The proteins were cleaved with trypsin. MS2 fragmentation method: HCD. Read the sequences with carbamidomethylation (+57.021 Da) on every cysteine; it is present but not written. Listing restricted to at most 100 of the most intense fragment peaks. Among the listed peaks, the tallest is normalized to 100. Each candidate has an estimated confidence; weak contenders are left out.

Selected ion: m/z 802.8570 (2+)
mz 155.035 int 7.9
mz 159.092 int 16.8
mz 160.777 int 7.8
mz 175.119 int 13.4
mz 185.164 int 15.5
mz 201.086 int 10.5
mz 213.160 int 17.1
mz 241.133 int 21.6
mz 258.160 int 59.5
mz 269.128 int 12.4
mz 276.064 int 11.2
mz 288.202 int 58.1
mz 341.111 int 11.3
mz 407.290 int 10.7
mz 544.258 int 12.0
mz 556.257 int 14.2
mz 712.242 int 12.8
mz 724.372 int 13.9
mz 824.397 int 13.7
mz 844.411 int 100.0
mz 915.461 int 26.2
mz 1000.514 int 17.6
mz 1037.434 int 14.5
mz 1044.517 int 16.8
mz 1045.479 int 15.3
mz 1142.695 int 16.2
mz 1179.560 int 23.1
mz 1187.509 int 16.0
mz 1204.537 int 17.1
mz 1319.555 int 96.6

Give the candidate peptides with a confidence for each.
  WVDCEAPSQEDLR (almost certain)

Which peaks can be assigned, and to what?
175.12: y(1), 288.20: y(2), 844.41: y(7), 915.46: y(8), 1204.54: y(10), 1319.56: y(11), 1187.51: y(10)-NH3, 258.16: a(2), 201.09: int(EA), 276.06: int(DC), 159.09: Imm-W